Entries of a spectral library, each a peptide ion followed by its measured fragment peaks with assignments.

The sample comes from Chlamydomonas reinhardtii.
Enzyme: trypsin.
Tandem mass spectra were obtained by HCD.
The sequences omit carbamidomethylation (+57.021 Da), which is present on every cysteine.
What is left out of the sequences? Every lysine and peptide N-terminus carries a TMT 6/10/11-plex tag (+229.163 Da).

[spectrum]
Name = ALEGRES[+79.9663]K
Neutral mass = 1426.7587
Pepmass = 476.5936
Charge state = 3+
| mass | rel. int. | Annotation |
| --- | --- | --- |
| 112.087 | 174 | imm. R-NH3 |
| 115.086 | 98 |  |
| 149.044 | 218 |  |
| 167.055 | 513 |  |
| 175.118 | 150 |  |
| 175.156 | 83 |  |
| 188.159 | 75 |  |
| 193.118 | 35 |  |
| 221.084 | 105 |  |
| 225.042 | 644 |  |
| 230.169 | 750 | intact tag |
| 235.630 | 71 |  |
| 239.094 | 783 |  |
| 247.196 | 41 |  |
| 248.180 | 97 |  |
| 273.211 | 76 | a1 |
| 280.219 | 66 |  |
| 281.050 | 36 |  |
| 295.102 | 198 |  |
| 299.060 | 586 |  |
| 301.206 | 175 | b1 |
| 301.242 | 101 |  |
| 313.112 | 86 |  |
| 315.258 | 80 |  |
| 336.761 | 88 |  |
| 343.252 | 37 |  |
| 350.758 | 79 |  |
| 369.120 | 107 |  |
| 376.274 | 183 | y1 |
| 378.731 | 76 | b5²⁺ |
| 394.233 | 290 | y5-H3PO4²⁺ |
| 403.237 | 97 |  |
| 412.220 | 38 |  |
| 414.289 | 149 | b2 |
| 427.232 | 84 |  |
| 427.795 | 71 |  |
| 429.254 | 105 |  |
| 434.601 | 41 |  |
| 437.928 | 63 |  |
| 443.252 | 41 | b6²⁺ |
| 443.933 | 1000 | precursor-H3PO4³⁺ |
| 445.296 | 115 | y2-H3PO4 |
| 447.311 | 99 |  |
| 449.936 | 477 |  |
| 469.249 | 157 |  |
| 486.767 | 98 |  |
| 491.788 | 81 |  |
| 543.332 | 264 | b3 |
| 549.286 | 41 |  |
| 550.815 | 82 |  |
| 556.326 | 79 |  |
| 574.337 | 138 | y3-H3PO4 |
| 577.822 | 35 |  |
| 586.333 | 142 |  |
| 586.834 | 328 |  |
| 587.333 | 367 |  |
| 595.839 | 109 |  |
| 600.353 | 88 | b4 |
| 635.875 | 40 |  |
| 636.377 | 41 |  |
| 689.385 | 71 |  |
| 842.454 | 97 |  |
| 953.775 | 35 |  |
| 1015.534 | 40 |  |
Confidence: secure